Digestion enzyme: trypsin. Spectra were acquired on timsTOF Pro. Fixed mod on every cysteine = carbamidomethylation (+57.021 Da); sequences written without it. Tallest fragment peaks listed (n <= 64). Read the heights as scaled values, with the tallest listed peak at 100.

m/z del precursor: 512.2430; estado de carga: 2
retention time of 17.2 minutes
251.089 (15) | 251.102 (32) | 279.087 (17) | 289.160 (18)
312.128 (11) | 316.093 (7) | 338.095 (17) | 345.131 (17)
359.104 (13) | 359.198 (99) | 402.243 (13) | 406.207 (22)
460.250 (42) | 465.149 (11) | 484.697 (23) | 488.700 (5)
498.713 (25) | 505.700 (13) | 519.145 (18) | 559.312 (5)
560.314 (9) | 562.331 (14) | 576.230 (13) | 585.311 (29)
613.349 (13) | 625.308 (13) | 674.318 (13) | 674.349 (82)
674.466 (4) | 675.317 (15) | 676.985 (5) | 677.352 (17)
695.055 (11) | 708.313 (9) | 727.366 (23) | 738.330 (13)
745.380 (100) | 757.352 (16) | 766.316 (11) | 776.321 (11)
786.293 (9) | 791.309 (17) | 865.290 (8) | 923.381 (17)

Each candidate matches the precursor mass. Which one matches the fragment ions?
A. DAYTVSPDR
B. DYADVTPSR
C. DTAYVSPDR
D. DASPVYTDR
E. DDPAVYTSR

Which one? B, DYADVTPSR. Looking at matched b and y ions, we get 1 for A, 5 for B, 0 for C, 0 for D and 0 for E.

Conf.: confident, 99%
Assigned peaks:
251.102  a2
359.198  y3
460.250  y4
559.312  y5
674.349  y6
727.366  y7-H2O
745.380  y7